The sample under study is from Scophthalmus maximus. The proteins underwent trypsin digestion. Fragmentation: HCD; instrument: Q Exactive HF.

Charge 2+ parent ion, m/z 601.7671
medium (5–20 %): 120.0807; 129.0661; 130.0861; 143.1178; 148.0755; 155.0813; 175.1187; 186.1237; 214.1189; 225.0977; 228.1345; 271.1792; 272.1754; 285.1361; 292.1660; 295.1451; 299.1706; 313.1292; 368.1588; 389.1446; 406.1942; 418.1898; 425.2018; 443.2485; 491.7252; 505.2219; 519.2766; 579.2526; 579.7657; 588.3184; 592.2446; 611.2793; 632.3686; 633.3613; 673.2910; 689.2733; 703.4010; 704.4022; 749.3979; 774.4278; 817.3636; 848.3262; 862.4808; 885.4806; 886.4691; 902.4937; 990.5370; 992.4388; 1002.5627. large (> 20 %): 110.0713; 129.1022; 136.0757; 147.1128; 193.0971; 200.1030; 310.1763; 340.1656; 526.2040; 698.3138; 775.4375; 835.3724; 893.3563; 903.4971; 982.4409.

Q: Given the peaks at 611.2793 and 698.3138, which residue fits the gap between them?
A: The residue matching the gap of 87.0345 is serine (S), residue mass 87.0320.

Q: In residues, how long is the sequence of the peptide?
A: It contains 8 residues.

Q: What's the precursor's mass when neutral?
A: The value is 1201.520 Da, the product of (m/z − 1.00728) and 2.

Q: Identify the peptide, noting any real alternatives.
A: (cam)-YFHSWDYK (confidence 85%) / another sequence or form (confidence 15%)

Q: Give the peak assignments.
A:
147.1128 y1
310.1763 y2
425.2018 y3
611.2793 y4
698.3138 y5
835.3724 y6
418.1898 y6^2+
982.4409 y7
491.7252 y7^2+
368.1588 b2
505.2219 b3
592.2446 b4
893.3563 b6
129.1022 y1-H2O
130.0861 y1-NH3
292.1660 y2-H2O
817.3636 y6-H2O
193.0971 a1
340.1656 a2
225.0977 int HS
285.1361 int FH
389.1446 int SWD
526.2040 int HSWD
110.0713 Imm-H
120.0807 Imm-F
136.0757 Imm-Y

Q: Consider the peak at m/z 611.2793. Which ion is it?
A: m/z 611.2793 is labelled y4, which refers to the last 4 residues (WDYK), charge 1+.